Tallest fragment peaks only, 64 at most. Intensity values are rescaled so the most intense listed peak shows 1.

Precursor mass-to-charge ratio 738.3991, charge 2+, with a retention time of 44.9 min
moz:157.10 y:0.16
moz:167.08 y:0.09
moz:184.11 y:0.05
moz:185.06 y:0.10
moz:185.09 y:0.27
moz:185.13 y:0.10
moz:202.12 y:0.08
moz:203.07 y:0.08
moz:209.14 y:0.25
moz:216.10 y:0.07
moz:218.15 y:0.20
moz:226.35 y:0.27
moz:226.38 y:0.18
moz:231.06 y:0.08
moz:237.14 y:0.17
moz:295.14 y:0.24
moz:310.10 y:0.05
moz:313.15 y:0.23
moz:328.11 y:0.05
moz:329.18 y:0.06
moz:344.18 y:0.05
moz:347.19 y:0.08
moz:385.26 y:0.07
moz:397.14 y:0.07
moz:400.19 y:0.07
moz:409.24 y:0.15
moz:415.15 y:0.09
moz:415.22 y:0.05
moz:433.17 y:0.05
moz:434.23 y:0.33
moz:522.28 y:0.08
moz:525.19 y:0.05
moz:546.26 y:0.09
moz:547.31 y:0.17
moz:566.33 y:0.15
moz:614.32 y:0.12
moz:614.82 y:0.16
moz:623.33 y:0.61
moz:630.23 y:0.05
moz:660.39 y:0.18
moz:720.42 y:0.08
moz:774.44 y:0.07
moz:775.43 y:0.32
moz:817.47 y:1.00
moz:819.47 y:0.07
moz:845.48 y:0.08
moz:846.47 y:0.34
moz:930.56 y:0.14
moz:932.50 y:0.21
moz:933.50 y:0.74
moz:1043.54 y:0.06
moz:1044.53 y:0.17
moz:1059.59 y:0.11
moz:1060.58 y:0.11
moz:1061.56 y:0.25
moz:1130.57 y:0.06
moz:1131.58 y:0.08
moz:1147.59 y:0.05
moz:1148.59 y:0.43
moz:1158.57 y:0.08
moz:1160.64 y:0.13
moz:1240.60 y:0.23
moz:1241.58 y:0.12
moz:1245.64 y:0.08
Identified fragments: 817.47 = y7, 409.24 = y7^2, 930.56 = y8, 1160.64 = y10, 1059.59 = y9, 185.13 = b2, 546.26 = b5, 720.42 = y6, 385.26 = y3
Interpretation: IAMTELPPTHPIR (90%)
Molecular formula: C66H110N18O18S; Calculated monoisotopic mass: 1474.7966 Da; Precursor mass error: -8.8 ppm; Share of listed intensity explained: 18%; Bonds covered: 7 of 12; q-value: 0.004; Protein's organism: Homo sapiens; Observed mass: 1474.784 Da; Specificity: one end was not made by the enzyme

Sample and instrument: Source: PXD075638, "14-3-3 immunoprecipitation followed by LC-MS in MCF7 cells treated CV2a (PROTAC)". The sample is from Homo sapiens. Sample conditions: strain: MCF7; material: cells; extract: pan-14-3-3 immunoprecipitation. The proteins underwent trypsin digestion. The instrument was Orbitrap Exploris 480, and the fragmentation method was HCD.